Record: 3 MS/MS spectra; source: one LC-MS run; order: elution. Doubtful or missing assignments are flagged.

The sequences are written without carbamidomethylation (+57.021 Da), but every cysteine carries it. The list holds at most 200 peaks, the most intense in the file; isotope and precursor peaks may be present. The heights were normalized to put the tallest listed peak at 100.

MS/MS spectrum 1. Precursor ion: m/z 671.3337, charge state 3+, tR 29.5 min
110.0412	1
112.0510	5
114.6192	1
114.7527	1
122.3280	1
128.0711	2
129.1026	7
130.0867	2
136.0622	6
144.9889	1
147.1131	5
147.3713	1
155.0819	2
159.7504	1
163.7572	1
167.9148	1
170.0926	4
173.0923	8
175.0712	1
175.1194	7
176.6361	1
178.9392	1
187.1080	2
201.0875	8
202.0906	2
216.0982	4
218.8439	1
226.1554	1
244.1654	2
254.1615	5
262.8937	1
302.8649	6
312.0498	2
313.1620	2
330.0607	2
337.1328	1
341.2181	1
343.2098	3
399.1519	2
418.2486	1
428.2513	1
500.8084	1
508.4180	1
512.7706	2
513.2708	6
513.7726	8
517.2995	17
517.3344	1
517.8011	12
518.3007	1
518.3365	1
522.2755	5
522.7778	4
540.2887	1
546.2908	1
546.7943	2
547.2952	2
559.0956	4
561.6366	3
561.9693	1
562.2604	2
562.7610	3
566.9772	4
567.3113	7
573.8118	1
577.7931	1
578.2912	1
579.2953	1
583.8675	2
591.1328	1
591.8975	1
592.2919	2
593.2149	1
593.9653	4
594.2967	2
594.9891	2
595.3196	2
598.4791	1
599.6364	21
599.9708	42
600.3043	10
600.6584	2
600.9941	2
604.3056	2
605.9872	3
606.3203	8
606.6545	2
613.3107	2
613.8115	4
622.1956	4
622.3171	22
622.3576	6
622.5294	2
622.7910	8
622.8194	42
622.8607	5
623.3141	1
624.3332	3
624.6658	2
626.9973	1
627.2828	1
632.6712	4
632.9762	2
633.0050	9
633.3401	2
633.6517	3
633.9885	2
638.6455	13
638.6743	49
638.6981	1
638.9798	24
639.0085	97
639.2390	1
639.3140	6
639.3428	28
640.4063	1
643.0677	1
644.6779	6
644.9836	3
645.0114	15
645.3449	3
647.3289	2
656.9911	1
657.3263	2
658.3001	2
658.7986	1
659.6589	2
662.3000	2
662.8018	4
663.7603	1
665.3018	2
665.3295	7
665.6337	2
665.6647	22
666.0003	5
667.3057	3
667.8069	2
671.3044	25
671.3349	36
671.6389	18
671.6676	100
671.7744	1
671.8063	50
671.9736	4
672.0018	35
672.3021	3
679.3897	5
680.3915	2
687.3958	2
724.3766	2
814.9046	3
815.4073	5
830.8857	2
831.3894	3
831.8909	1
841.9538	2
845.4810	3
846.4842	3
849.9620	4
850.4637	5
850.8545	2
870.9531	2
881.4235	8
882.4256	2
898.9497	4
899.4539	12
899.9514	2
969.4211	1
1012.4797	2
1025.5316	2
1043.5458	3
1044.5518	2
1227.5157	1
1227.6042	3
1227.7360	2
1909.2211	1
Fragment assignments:
mz,ion
175.1194,y1 +R
679.3897,y6
418.2486,y7++ +R
517.2995,y9++ +PT
814.9046,y15++
898.9497,y17++ +PA
599.6364,y17+++
216.0982,b3 +GGT
667.3057,b14++
849.9620,y17-H3PO4++
881.4235,b11-H3PO4
658.3001,b14-H2O++
638.6743,precursor-H3PO4+++
665.3295,precursor-H2O+++
671.3349,precursor+++
517.8011,y9++ 13C
518.3007,y9++ 13C2
599.9708,y17+++ 13C
600.3043,y17+++ 13C2
639.0085,precursor-H3PO4+++ 13C
639.3428,precursor-H3PO4+++ 13C2
658.7986,b14-H2O++ 13C
667.8069,b14++ 13C
680.3915,y6 13C
815.4073,y15++ 13C
850.4637,y17-H3PO4++ 13C
882.4256,b11-H3PO4 13C
Possible sequences:
#1 GGTPAGSARGS[Phospho]PTRPNPPVR | leaning, 80%
#2 GGTPAGS[Phospho]ARGSPTRPNPPVR | doubtful, 5%

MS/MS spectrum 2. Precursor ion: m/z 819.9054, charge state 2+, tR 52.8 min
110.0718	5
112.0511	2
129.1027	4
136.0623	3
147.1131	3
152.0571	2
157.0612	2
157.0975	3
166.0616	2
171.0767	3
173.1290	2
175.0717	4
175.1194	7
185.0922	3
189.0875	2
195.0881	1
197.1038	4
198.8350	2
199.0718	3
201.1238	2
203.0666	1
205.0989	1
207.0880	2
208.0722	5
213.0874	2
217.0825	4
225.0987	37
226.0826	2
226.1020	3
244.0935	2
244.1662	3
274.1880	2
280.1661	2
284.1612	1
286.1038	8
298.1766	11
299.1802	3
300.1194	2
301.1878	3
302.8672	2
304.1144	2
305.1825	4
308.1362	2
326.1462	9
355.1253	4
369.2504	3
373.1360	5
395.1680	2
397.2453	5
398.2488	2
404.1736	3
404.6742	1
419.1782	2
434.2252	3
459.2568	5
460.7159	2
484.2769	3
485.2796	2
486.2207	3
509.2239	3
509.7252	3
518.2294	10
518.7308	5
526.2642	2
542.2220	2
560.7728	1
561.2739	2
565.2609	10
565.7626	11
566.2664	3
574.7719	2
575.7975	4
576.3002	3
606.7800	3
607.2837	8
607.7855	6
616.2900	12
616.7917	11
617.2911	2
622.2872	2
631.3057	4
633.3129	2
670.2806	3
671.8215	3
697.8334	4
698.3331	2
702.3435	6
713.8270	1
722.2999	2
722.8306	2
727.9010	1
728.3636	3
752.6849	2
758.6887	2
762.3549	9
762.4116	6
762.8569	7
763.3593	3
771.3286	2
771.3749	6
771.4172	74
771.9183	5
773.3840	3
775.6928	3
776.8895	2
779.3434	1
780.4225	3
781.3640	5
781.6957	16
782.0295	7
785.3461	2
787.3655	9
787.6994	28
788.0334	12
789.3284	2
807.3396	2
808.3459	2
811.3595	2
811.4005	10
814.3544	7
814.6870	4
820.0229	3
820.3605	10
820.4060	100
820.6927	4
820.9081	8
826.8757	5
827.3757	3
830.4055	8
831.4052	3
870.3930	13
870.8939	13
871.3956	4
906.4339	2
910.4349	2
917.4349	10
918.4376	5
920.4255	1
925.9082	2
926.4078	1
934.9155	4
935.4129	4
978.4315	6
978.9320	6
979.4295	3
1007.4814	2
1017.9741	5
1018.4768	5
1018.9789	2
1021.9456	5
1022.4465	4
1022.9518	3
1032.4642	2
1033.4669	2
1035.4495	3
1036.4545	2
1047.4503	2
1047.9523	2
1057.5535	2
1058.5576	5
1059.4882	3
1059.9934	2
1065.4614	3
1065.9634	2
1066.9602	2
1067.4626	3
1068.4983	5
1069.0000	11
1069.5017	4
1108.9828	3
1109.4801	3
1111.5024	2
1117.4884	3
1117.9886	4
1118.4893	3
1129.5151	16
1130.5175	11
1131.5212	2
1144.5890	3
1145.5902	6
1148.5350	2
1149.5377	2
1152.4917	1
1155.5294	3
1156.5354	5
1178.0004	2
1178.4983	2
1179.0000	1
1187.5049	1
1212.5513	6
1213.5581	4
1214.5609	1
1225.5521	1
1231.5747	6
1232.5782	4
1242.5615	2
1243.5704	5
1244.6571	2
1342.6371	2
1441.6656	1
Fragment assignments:
mz,ion
147.1131,y1 +K
305.1825,y3 +GT
434.2252,y4 +E
1155.5294,y10
1242.5615,y11 +S
185.0922,b2 +SP
298.1766,b3 +L
397.2453,b4 +V
484.2769,b5 +S
129.1027,y1-H2O
1057.5535,y10-H3PO4
1144.5890,y11-H3PO4
280.1661,b3-H2O
157.0975,a2
369.2504,a4
299.1802,b3 13C
398.2488,b4 13C
485.2796,b5 13C
Possible sequences:
#1 SPLVSPSKS[Phospho]LEEGTK | leaning, 65%
#2 SPLVSPS[Phospho]KSLEEGTK | doubtful, 20%

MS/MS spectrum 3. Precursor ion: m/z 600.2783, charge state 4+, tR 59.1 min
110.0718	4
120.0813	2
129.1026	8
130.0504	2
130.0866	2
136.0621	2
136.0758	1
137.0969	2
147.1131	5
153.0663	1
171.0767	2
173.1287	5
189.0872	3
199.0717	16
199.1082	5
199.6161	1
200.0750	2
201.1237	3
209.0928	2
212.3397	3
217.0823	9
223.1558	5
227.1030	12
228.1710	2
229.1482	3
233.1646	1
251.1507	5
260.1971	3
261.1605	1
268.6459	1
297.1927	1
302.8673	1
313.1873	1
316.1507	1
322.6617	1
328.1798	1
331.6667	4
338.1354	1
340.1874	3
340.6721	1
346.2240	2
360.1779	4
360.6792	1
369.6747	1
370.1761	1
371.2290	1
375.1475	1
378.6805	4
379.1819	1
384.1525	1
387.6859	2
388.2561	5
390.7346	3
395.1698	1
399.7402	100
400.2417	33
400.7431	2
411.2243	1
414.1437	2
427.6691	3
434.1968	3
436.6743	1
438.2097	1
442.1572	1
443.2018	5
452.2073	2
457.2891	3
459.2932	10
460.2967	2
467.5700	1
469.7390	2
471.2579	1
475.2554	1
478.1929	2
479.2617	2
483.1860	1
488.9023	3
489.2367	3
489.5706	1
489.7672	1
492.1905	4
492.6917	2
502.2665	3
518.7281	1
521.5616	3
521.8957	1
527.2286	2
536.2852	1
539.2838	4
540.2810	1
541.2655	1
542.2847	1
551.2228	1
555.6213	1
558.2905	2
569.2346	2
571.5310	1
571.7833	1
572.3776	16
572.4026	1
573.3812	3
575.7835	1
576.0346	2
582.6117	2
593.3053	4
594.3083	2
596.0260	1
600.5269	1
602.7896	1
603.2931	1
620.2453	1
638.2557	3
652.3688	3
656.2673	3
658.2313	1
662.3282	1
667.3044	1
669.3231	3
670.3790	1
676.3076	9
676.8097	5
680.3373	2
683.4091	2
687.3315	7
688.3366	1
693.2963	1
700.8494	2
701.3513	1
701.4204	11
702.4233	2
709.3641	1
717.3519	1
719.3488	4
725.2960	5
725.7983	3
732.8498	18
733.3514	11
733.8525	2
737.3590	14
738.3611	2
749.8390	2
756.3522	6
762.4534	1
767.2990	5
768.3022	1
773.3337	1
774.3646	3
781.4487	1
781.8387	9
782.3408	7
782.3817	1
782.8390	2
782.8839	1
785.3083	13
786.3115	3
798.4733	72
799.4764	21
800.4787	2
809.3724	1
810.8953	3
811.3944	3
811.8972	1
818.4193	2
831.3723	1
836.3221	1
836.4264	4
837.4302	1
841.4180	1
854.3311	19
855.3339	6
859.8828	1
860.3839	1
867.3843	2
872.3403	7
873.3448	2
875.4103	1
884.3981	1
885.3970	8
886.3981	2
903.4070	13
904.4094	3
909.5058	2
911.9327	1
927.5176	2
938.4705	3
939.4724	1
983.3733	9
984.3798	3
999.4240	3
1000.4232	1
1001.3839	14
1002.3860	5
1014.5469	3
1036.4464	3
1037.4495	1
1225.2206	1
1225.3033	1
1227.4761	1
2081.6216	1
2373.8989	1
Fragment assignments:
mz,ion
147.1131,y1 +K
457.2891,y4 +PGR
229.1482,y4++
1036.4464,y9
518.7281,y9++
725.2960,y12++ +M[Oxidation]EH
781.8387,y13++ +I
521.5616,y13+++
831.3723,y14++ +V
859.8828,y15++ +G
903.4070,y16++ +S
251.1507,b2 +HI
479.2617,b4 +LD
536.2852,b5 +G
268.6459,b5++
593.3053,b6 +G
680.3373,b7 +S
340.6721,b7++
737.3590,b8 +G
836.4264,b9 +V
475.2554,b10++ +I
129.1026,y1-H2O
130.0866,y1-NH3
328.1798,y6-H3PO4++
841.4180,y8-H3PO4
938.4705,y9-H3PO4
469.7390,y9-H3PO4++
602.7896,y11-H3PO4++
676.3076,y12-H3PO4++
693.2963,y12-CH4SO++
732.8498,y13-H3PO4++
749.8390,y13-CH4SO++
782.3817,y14-H3PO4++
810.8953,y15-H3PO4++
346.2240,b3-H2O
662.3282,b7-H2O
331.6667,b7-H2O++
719.3488,b8-H2O
360.1779,b8-H2O++
818.4193,b9-H2O
223.1558,a2
709.3641,a8
575.7835,precursor-H3PO4++++
596.0260,precursor-NH3++++
414.1437,int. M[Oxidation]EH
489.2367,int. VIM[Oxidation]E
527.2286,int. IM[Oxidation]EH
110.0718,immonium H
360.6792,b8-H2O++ 13C
521.8957,y13+++ 13C
576.0346,precursor-H3PO4++++ 13C
594.3083,b6 13C
603.2931,y11-H3PO4++ 13C
676.8097,y12-H3PO4++ 13C
725.7983,y12++ 13C
733.3514,y13-H3PO4++ 13C
733.8525,y13-H3PO4++ 13C2
738.3611,b8 13C
782.3408,y13++ 13C
782.8390,y13++ 13C2
782.8839,y14-H3PO4++ 13C
811.3944,y15-H3PO4++ 13C
811.8972,y15-H3PO4++ 13C2
837.4302,b9 13C
860.3839,y15++ 13C
939.4724,y9-H3PO4 13C
1037.4495,y9 13C
Possible sequences:
#1 HILDGGSGVIM[Oxidation]EHPGEES[Phospho]PGRK | confident, 99%

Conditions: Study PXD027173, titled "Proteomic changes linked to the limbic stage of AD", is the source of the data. The biological material was derived from Homo sapiens. Cryostat sections lysed in SDS/DTT, alkylated, ethanol precipitated; lysines chemically acetylated with NAS-d3 for global/acetylome, or Fe(III)-IMAC phosphopeptide enrichment; tryptic digestion; nanoLC C18 on Q Exactive HF-X, top20 or top15 DDA. Sample details: material: brain tissue, entorhinal cortex; clinical group: Alzheimer's disease (Braak stage III-IV); extract: Fe(III)-IMAC phosphopeptide enrichment. Peptides were generated by digestion with trypsin. Fragmentation = HCD.